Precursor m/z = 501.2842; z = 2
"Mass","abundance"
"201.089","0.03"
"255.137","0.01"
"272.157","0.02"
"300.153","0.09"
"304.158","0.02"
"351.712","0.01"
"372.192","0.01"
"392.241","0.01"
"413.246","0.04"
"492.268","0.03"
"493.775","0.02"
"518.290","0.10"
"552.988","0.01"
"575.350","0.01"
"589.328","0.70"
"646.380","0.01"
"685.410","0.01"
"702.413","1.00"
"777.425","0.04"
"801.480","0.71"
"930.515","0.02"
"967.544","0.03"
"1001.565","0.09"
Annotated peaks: 304.158 [y2]; 518.290 [y3]; 589.328 [y4]; 702.413 [y5]; 351.712 [y5 2+]; 801.480 [y6]; 930.515 [y7]; 201.089 [b2]; 300.153 [b3]; 413.246 [b4]; 392.241 [y6-H2O 2+]; 272.157 [a3]; 1001.565 [precursor]
Call: AEVIAK[+86.0368]ER
Probability correct: 90%
Calculated monoisotopic mass: 1000.5553 Da; Error: -1.5 ppm; Source protein: Transforming acidic coiled-coil-containing protein 2 (Tacc2, Q9JJG0); Location: 958-965; Measured neutral mass: 1000.554 Da; Order not shown by the fragments: E7-R8

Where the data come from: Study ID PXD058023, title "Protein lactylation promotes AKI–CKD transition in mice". Taxonomy: Mus musculus. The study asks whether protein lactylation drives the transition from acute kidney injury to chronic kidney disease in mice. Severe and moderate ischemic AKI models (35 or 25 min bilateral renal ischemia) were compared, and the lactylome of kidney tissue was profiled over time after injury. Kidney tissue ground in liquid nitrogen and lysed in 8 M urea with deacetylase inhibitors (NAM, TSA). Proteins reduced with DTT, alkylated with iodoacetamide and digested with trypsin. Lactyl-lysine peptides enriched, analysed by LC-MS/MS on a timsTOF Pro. The protease here was trypsin. These spectra were measured on timsTOF Pro. Fragment m/z values are singly charged equivalents where a charge could be assigned, and as recorded otherwise.